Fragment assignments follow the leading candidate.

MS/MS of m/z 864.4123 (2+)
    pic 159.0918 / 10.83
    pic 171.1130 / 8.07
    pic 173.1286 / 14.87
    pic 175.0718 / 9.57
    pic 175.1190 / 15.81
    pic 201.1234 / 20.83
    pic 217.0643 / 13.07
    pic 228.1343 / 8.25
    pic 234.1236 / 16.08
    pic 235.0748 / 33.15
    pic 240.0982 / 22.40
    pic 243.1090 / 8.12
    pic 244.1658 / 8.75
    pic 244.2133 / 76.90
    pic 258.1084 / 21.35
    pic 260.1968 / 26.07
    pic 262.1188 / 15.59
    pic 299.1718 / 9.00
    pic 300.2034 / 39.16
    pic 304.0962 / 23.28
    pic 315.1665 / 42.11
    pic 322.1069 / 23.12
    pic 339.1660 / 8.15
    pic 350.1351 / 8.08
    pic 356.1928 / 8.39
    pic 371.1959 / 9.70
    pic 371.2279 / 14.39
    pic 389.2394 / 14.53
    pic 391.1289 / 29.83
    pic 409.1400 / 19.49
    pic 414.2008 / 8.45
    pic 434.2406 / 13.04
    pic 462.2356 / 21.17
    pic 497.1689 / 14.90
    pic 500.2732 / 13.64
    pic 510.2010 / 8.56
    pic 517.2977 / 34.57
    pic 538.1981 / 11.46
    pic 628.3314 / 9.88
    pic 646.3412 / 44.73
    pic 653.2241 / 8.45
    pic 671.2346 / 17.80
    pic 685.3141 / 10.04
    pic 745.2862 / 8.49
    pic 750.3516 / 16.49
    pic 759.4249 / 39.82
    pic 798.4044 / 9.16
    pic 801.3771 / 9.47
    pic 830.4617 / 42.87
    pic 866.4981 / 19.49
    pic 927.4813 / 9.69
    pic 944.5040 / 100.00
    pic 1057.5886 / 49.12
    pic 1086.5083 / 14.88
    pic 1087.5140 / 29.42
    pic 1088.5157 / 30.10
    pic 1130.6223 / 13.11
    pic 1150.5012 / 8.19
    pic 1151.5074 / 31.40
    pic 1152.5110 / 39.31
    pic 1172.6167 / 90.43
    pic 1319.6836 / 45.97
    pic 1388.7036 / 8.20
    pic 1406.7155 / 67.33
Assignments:
  175.0718 b2
  217.0643 int SM[+15.9949]-H2O
  228.1343 int IN
  235.0748 int SM[+15.9949]
  258.1084 b3-CH4SO
  260.1968 y2
  299.1718 int INA
  304.0962 b3-H2O
  322.1069 b3
  350.1351 int SFD
  371.2279 y3-H2O
  389.2394 y3
  391.1289 b4-H2O
  409.1400 b4
  414.2008 int DINA
  497.1689 int M[+15.9949]SFD
  500.2732 y4-NH3
  517.2977 y4
  538.1981 b5-H2O
  628.3314 y5-H2O
  646.3412 y5
  653.2241 b6-H2O
  671.2346 b6
  759.4249 y6
  830.4617 y7
  927.4813 y8-NH3
  944.5040 y8
  1057.5886 y9
  1172.6167 y10
  1319.6836 y11
  1388.7036 y12-H2O
  1406.7155 y12
First choice: SSM[+15.9949]SFDINALEQEIK, 0.99
Molecular formula: C73H118N18O28S | Calculated monoisotopic mass: 1726.8084 Da | Error: +1.0 ppm | Matched intensity: 59% | Cleavages seen: 12 of 14 | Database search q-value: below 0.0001 | Organism: Entamoeba histolytica | Observed mass: 1726.810 Da

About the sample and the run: The sample under study is from Entamoeba histolytica HM-1:IMSS. Sample conditions: strain: HM-1:IMSS; material: trophozoites; genotype: empty vector (pEhEx-HA mock); treatment: DSP crosslinking; medium: BIS medium; extract: anti-HA co-immunoprecipitation eluate. Cleavage enzyme: trypsin. The mass spectrometer used for acquisition was Orbitrap Fusion Lumos.